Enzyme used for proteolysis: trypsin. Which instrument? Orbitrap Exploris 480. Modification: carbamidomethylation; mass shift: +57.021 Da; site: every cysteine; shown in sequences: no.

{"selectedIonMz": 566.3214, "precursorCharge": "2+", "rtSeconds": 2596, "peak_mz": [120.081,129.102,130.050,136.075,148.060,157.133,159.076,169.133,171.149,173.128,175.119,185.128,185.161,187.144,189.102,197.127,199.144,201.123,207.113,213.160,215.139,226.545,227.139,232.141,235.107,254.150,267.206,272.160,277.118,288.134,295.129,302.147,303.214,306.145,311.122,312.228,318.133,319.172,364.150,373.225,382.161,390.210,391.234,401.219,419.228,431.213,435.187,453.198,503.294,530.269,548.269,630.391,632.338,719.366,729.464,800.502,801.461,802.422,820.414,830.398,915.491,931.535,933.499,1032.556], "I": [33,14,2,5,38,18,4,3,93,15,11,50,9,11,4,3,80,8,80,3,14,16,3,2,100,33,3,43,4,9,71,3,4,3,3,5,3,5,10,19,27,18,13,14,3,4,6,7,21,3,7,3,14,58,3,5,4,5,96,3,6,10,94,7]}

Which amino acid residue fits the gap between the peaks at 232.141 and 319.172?
Difference 87.031, in line with serine (S) (residue mass 87.032).

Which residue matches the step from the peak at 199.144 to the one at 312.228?
With a residue mass of 113.084, leucine or isoleucine (L/I) matches the gap of 113.084.

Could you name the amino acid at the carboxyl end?
Arginine, R.

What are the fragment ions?
175.119 y1 +R; 232.141 y2 +G; 319.172 y3 +S; 390.210 y4 +A; 503.294 y5 +I; 632.338 y6 +E; 719.366 y7 +S; 820.414 y8 +T; 933.499 y9 +I; 199.144 b2 +VV; 312.228 b3 +I; 302.147 y3-NH3; 915.491 y9-H2O; 171.149 a2; 157.133 int IA-CO; 159.076 int AS; 185.128 int IA; 187.144 int IT-CO; 197.127 int IT-H2O; 213.160 int VI; 215.139 int IT; 254.150 int IAS-H2O; 272.160 int IAS; 431.213 int ITSE

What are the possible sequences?
VVITSEIASGR (99%)

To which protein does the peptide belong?
Cobalamin binding protein (Ferpe_1994, H9UEU9), residues 74 to 84.